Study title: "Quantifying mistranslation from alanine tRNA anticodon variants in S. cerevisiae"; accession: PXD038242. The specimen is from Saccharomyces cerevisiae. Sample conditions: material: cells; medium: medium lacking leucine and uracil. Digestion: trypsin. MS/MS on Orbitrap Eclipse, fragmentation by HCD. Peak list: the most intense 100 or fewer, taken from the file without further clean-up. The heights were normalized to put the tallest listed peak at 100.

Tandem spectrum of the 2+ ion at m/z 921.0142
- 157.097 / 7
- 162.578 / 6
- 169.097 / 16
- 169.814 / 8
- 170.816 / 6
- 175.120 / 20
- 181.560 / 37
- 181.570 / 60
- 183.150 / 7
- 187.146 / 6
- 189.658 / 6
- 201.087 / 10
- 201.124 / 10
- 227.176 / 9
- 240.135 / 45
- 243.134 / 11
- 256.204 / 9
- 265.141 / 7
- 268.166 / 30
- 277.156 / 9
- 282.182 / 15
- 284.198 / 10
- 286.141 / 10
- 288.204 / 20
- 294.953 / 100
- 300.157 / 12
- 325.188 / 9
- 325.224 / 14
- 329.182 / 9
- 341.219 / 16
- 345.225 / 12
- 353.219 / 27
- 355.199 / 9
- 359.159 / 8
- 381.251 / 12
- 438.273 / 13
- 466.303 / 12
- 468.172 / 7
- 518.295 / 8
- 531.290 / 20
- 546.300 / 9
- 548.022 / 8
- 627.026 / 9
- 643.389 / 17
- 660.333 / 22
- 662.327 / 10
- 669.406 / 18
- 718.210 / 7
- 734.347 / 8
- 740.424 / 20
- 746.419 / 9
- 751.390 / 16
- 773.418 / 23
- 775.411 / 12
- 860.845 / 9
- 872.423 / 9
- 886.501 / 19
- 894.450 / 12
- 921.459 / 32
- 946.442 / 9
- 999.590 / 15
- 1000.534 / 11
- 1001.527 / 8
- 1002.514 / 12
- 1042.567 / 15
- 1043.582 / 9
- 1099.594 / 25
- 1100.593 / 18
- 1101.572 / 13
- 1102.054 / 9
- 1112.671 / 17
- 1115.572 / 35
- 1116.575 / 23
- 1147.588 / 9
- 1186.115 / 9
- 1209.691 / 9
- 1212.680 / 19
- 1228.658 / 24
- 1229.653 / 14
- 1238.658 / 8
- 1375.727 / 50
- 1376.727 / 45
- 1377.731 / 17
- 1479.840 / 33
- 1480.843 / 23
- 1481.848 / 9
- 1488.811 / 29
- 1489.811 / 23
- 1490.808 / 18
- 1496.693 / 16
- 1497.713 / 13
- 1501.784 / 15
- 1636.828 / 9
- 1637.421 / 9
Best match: APAIIFIDELDAIGGK(+42.01)R
Chance of being right: 0.99
Close rivals: none found
Theoretical neutral mass: 1840.0094 Da | Backbone bonds with an ion: 9 of 16 | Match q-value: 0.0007 | Protein match: Mitochondrial inner membrane i-AAA protease supercomplex subunit YME1 (YME1, P32795) | Residues: 373-389 | Protein's organism: Saccharomyces cerevisiae | Measured neutral mass: 1840.014 Da
What each peak is: y12 1375.727, b3 240.135, y12 13C 1376.727, y10 1115.572, y13 1488.811, b4 353.219, y11 1228.658, y13 13C 1489.811, y10 13C 1116.575, y1 175.120, y13 13C2 1490.808, y12 13C2 1377.731, y6 643.389, b2 169.097, int PAI 282.182, a4 325.224, y11 13C 1229.653, b5 466.303, y2 345.225, int LDA 300.157